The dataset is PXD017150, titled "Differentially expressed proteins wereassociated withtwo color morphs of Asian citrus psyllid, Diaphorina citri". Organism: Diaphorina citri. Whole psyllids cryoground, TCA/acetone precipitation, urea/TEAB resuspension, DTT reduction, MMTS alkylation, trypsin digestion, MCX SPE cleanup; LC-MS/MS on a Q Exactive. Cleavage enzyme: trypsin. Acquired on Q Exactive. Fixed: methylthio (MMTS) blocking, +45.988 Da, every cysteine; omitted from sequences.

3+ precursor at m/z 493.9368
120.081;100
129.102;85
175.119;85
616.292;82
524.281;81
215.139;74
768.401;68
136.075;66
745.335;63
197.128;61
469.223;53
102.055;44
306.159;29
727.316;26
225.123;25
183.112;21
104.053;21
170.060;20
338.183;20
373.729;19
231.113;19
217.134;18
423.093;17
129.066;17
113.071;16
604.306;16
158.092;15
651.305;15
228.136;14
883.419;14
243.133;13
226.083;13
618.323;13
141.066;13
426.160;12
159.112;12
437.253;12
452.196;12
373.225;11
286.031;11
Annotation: y(1) (175.119), y(2) (338.183), y(3) (437.253), y(4) (524.281), y(6) (768.401), y(7) (883.419), b(2) (228.136), y(1)-NH3 (158.092), y(10)-NH3²⁺ (618.323), Imm-F (120.081), Imm-Y (136.075)
Sequence: LNQLKDPFSVYR
Probability: 0.99
Also possible: none
Mods: none
Monoisotopic mass: 1478.7882 Da
Explained intensity: 37%
Bonds covered: 7 of 11
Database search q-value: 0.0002
Protein: Succinate dehydrogenase [ubiquinone] iron-sulfur subunit, mitochondrial (LOC103507414, A0A1S4E9C4)
Protein's organism: Diaphorina citri
Order taken from the database: L1-N2, Q3-K5, P7-F8